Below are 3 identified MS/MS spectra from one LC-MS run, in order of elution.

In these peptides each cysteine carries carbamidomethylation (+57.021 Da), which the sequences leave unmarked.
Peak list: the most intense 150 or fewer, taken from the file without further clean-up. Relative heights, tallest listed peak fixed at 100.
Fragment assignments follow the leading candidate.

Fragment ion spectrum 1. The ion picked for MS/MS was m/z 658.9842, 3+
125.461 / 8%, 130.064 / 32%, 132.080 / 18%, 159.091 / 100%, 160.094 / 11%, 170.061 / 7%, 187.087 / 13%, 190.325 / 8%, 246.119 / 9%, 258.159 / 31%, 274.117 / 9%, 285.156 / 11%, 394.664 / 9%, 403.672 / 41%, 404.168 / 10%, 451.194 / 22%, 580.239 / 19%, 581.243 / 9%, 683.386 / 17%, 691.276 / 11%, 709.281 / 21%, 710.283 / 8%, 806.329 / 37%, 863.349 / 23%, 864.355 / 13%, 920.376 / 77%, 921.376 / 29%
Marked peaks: y4 451.194 | y5 +E 580.239 | y6 +E 709.281 | y7 +P 806.329 | y7++ 403.672 | y8 +G 863.349 | y9 +G 920.376 | b6 683.386 | y6-H2O 691.276 | y7-H2O++ 394.664 | a2 258.159 | internal-SW 274.117 | internal-VQG 285.156 | imm. W 159.091 | imm. W M+1 160.094 | y5 M+1 581.243 | y6 M+1 710.283 | y8 M+1 864.355 | y9 M+1 921.376
What it could be:
* WVVQGLVSWGGPEECGSK (90%)

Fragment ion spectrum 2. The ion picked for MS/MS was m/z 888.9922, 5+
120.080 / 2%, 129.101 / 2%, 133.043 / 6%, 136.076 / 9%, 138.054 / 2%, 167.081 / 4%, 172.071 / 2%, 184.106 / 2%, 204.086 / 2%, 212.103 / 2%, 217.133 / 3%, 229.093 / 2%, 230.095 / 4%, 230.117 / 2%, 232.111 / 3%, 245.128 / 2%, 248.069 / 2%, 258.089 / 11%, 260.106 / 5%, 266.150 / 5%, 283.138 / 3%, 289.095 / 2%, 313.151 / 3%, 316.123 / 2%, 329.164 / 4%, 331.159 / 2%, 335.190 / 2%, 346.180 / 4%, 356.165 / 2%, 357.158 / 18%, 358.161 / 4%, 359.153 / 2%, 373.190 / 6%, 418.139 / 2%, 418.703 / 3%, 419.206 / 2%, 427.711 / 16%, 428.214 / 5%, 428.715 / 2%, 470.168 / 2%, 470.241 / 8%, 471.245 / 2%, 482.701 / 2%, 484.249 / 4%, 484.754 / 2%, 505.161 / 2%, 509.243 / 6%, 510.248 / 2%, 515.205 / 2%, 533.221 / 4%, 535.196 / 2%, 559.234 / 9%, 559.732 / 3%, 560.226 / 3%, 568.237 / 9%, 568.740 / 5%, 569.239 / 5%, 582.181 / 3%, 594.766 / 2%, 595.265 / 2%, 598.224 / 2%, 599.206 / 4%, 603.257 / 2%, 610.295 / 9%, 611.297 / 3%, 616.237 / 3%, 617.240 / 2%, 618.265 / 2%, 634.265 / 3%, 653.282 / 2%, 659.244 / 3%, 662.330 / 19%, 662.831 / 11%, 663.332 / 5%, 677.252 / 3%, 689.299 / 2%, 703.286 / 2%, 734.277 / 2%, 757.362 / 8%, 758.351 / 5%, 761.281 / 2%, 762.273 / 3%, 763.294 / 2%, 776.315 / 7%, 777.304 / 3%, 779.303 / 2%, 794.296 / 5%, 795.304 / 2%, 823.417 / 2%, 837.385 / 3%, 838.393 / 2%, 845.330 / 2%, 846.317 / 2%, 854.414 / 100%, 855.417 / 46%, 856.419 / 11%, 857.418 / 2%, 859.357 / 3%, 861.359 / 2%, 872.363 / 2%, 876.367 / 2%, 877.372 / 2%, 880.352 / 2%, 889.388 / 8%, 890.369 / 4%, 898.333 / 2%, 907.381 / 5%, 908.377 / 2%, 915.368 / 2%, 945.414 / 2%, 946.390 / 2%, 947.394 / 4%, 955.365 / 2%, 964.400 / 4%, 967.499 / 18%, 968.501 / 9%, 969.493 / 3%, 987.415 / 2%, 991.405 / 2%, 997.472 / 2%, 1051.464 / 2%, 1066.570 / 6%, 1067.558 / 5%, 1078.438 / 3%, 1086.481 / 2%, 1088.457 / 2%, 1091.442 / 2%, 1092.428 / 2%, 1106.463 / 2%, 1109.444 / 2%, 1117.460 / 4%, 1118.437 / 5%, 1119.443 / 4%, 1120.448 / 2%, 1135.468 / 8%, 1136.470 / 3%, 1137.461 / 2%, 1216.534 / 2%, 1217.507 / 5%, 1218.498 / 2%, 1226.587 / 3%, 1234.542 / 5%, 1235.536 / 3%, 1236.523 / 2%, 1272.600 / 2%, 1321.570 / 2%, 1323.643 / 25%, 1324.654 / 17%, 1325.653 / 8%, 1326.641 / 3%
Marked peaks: y3 +NGR 346.180 | y4 +Y 509.243 | y5 +T 610.295 | y6 +F 757.362 | y7 +P 854.414 | y7++ 427.711 | y8 +L 967.499 | y8++ 484.249 | y9 +V 1066.570 | y10 +C 1226.587 | y11 +P 1323.643 | y11++ 662.330 | y19++ 1051.464 | y22++ +TQT 1216.534 | b2 +QM 260.106 | b3 +L 373.190 | b4 +C 533.221 | b5 +T 634.265 | b6 +C 794.296 | b7 +L 907.381 | b8 +G 964.400 | b9 +N 1078.438 | b10 +G 1135.468 | b11 +V 1234.542 | b12 +S 1321.570 | y7-NH3 837.385 | y7-H2O++ 418.703 | b3-NH3 356.165 | b4-H2O 515.205 | b8-H2O 946.390 | b10-H2O 1117.460 | b10-NH3 1118.437 | b11-NH3 1217.507 | a2 232.111 | internal-GN 172.071 | internal-PF-CO 217.133 | internal-GNG 229.093 | internal-PC-CO 230.095 | internal-PF 245.128 | internal-SC 248.069 | internal-PC 258.089 | internal-CQ 289.095 | internal-TQT-H2O 313.151 | internal-NSN 316.123 | internal-TQT 331.159 | internal-PCV 357.158 | internal-QET 359.153 | internal-CQE 418.139 | internal-PCVL 470.241 | internal-LCTC 535.196 | imm. F 120.080 | imm. C(cam) 133.043 | imm. Y 136.076 | internal-PCV M+1 358.161 | y7-H2O++ M+1 419.206 | y7++ M+1 428.214 | y7++ M+2 428.715 | internal-PCVL M+1 471.245 | y8++ M+1 484.754 | y4 M+1 510.248 | y5 M+1 611.297 | y11++ M+1 662.831 | y11++ M+2 663.332 | b6 M+1 795.304 | y7-NH3 M+1 838.393 | y7 M+1 855.417 | y7 M+2 856.419 | y7 M+3 857.418 | b7 M+1 908.377 | y8 M+1 968.501 | b10-NH3 M+1 1119.443 | b10-NH3 M+2 1120.448 | b10 M+1 1136.470 | b11 M+1 1235.536 | y11 M+1 1324.654 | y11 M+2 1325.653
What it could be:
* QMLCTCLGNGVSCQETAVTQTYGGNSNGEPCVLPFTYNGR (99%)

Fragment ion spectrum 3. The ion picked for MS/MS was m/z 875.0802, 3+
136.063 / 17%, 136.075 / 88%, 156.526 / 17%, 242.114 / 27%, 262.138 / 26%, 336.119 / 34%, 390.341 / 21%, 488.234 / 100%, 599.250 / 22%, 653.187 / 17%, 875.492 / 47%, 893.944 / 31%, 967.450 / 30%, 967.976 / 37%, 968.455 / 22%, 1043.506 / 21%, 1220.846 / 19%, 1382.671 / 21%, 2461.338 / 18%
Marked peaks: y2 +DK 262.138 | y4 +PE 488.234 | y8 1043.506 | y11 +AMH 1382.671 | y15++ 893.944 | y16++ +F 967.450 | b3 +YGD 336.119 | internal-PGS 242.114 | imm. Y 136.075
What it could be:
* YGDPGSLFGFSLAMHWQLQPEDK (90%)

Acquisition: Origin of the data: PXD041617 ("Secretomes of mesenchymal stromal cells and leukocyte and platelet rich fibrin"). Organism(s): Homo sapiens. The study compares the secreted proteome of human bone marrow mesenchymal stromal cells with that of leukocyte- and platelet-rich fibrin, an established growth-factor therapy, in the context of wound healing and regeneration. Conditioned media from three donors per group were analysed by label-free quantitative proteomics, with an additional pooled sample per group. Conditions of this sample: material: L-PRF conditioned medium; extract: conditioned medium, 3 kDa ultrafiltration. enzyme=trypsin. Peptides were fragmented with HCD and the spectra were recorded on LTQ Orbitrap Elite.